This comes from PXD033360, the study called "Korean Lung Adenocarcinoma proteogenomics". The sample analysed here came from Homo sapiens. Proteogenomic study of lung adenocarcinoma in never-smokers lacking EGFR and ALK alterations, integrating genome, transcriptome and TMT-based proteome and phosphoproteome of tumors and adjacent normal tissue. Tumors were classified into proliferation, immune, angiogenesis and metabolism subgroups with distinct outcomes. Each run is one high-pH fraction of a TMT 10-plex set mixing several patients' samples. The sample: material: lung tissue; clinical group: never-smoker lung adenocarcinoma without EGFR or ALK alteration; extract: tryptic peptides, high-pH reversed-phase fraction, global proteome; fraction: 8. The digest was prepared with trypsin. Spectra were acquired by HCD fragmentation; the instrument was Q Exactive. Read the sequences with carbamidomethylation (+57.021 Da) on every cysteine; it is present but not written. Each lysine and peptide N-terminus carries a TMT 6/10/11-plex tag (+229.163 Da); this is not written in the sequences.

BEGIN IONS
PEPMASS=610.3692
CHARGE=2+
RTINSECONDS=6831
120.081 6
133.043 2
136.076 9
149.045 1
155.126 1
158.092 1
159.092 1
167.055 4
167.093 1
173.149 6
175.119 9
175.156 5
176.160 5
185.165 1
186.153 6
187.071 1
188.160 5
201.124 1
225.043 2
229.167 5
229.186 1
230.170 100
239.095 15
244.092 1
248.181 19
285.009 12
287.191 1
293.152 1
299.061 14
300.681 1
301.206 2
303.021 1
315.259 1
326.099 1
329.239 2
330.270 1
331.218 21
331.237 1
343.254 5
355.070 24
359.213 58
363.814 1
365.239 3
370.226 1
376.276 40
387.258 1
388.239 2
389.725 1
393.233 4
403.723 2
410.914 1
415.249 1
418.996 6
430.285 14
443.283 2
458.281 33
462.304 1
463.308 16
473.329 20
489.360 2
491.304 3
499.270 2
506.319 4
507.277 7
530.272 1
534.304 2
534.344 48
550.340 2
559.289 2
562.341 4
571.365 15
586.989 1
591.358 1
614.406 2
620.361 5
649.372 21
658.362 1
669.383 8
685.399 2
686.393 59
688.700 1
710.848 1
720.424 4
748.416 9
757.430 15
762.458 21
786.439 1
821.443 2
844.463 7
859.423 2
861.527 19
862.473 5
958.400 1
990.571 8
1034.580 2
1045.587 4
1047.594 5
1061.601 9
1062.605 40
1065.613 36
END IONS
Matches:
* EVLDASK - near certain
Mods: only the fixed ones
Molecular formula: C48[13C]8H96N10[15N]2O17
Intensity explained: 55%
Backbone bonds with an ion: 6 of 6
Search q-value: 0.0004
From protein: Signal transducer and activator of transcription 2 (STAT2, P52630)
Location: 212-218
Observed mass: 1218.724 Da
Stretches of unproven order: none
Ions assigned: intact tag at 230.170; b4 at 686.393; b1 at 359.213; y3 at 534.344; y1 at 376.276; b2 at 458.281; a1 at 331.218; y5 at 762.458; y4 at 649.372; y6 at 861.527; y2 at 463.308; b3 at 571.365; b5 at 757.430; a2 at 430.285; b6 at 844.463; int DA at 187.071